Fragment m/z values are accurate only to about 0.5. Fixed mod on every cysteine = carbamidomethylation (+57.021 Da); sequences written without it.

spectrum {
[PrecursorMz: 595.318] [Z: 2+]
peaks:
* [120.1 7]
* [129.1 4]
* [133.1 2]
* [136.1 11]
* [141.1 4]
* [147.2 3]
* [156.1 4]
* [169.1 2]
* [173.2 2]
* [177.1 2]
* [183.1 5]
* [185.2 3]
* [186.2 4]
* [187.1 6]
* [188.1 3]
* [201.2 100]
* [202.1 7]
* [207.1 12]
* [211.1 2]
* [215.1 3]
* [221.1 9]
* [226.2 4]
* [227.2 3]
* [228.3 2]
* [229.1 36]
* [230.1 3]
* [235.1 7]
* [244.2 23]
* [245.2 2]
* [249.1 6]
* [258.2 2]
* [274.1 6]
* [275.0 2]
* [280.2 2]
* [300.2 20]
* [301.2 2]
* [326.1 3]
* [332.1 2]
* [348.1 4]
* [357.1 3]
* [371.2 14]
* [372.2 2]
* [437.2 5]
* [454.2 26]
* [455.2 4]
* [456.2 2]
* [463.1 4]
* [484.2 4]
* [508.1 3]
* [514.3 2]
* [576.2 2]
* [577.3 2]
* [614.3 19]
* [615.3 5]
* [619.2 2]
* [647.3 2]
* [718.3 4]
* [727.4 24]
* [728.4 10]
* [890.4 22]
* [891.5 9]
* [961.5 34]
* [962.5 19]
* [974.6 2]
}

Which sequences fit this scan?
DIAYLCPLPK (0.99)

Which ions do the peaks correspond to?
147.2 y1+, 244.2 y2+, 357.1 y3+, 454.2 y4+, 614.3 y5+, 727.4 y6+, 890.4 y7+, 961.5 y8+, 229.1 b2+, 300.2 b3+, 463.1 b4+, 129.1 y1-H2O+, 226.2 y2-H2O+, 211.1 b2-H2O+, 718.3 b6-H2O+, 201.2 a2+, 136.1 immonium Y, 455.2 y4+ isotope, 615.3 y5+ isotope, 728.4 y6+ isotope, 891.5 y7+ isotope, 962.5 y8+ isotope

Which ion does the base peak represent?
m/z 201.2 is identified as a2+, representing the first 2 residues (DI), charge 1+, minus CO.